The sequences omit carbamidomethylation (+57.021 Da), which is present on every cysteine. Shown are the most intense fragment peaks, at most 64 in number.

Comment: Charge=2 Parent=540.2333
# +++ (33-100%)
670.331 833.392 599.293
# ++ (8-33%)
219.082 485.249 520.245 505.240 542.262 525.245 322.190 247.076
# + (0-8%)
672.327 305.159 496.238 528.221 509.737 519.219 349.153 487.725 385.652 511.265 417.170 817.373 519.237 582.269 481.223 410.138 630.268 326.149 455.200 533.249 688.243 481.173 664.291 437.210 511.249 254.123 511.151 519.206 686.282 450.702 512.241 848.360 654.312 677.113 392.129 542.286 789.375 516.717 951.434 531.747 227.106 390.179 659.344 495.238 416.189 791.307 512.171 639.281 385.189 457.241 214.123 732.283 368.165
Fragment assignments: a2 (219.082); b2 (247.076); y2-NH3 (305.159); y2 (322.190); internal YAN (349.153); b3-H2O (392.129); b3 (410.138); b4 (481.173); y3 (485.249); y4-NH3 (582.269); y4 (599.293); y5 (670.331); y6 (833.392)
Ranking:
1) DMYANYFR, probability 99%
Modified residues: none; Formula: C49H66N12O14S; Monoisotopic mass: 1078.4542 Da; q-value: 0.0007

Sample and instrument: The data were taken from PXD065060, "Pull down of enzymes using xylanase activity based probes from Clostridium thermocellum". Species sampled: Acetivibrio thermocellus DSM 2360. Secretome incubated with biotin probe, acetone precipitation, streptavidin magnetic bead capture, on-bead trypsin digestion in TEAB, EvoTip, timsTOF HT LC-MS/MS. Experimental condition: strain: DSM 2360; material: secretome; medium: MTC medium with cellobiose. Enzyme used for proteolysis: trypsin. Note that the instrument was timsTOF HT.